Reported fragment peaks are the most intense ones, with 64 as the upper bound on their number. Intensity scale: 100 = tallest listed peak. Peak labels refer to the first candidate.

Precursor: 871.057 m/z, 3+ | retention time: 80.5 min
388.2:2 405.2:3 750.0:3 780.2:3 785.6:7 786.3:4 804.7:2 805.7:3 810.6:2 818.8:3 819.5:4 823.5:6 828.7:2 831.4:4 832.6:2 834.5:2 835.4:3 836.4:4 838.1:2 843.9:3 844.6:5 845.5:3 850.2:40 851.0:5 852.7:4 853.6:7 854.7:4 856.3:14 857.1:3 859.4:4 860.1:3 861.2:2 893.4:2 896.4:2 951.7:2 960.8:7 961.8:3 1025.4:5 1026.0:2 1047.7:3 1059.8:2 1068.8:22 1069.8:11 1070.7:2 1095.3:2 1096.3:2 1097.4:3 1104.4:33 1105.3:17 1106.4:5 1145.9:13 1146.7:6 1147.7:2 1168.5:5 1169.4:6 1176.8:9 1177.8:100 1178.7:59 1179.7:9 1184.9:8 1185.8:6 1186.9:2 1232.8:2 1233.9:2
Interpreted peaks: y12++ at 750.0 | y13++ +Y at 831.4 | y17++ at 1068.8 | y18++ +A at 1104.4 | y19++ +M[Oxidation] at 1177.8 | b3 +[Carbamidomethyl]-SLM[Oxidation] at 405.2 | b19++ at 1176.8
Leading candidate: [Carbamidomethyl]-SLM[Oxidation]ASEEEYSTKEDKYEEEIK
Match probability: 70%
Other candidates: something else (30%)
Measured neutral mass: 2610.149 Da

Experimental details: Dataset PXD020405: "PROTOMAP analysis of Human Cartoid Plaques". The sample was obtained from Homo sapiens. The sample: material: carotid atherosclerotic plaque tissue; clinical group: carotid atherosclerosis; method: SDS-PAGE in-gel tryptic digest, label-free LC-MS/MS; fraction: gel band 14. The protease here was trypsin. Peptide fragmentation: CID. Fragments were measured at unit resolution, so match them within 0.5 m/z.